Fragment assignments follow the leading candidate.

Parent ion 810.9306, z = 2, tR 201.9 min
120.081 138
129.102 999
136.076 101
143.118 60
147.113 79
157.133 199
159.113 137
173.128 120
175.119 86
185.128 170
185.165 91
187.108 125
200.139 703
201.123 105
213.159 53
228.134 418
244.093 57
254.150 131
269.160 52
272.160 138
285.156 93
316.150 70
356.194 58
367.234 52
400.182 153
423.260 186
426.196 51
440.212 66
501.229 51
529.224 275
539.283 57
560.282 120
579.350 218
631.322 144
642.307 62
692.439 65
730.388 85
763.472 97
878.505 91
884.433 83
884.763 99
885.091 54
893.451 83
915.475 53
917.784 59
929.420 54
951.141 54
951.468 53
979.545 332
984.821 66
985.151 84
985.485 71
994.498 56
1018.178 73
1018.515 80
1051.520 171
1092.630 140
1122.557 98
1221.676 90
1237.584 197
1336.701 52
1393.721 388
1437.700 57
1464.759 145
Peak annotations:
| m/z | ion |
|---|---|
| 129.102 | a1 |
| 136.076 | Y immonium |
| 147.113 | y1 |
| 157.133 | int AI-CO |
| 185.128 | int AI |
| 200.139 | a2 |
| 228.134 | b2 |
| 244.093 | int AGD |
| 285.156 | b3 |
| 400.182 | b4 |
| 423.260 | y3 |
| 501.229 | a5 |
| 529.224 | b5 |
| 579.350 | y5 |
| 642.307 | b6 |
| 692.439 | y6 |
| 763.472 | y7 |
| 878.505 | y8 |
| 929.420 | b9 |
| 979.545 | y9 |
| 1092.630 | y10 |
| 1221.676 | y11 |
| 1336.701 | y12 |
| 1393.721 | y13 |
| 1464.759 | y14 |
Candidate sequences: {"[Carbamidomethyl]-VAGDEITDAIGVYLK": "80%"}
Neutral mass: 1619.847 Da

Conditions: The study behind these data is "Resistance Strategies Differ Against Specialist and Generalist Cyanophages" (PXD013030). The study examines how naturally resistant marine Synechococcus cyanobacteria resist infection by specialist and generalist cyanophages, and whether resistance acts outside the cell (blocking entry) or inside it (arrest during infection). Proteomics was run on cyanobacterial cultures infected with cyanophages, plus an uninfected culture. Conditions of this sample: organism: Synechococcus; treatment: cyanophage infection. The sample was digested using trypsin. Fragmentation: HCD; instrument: Q Exactive.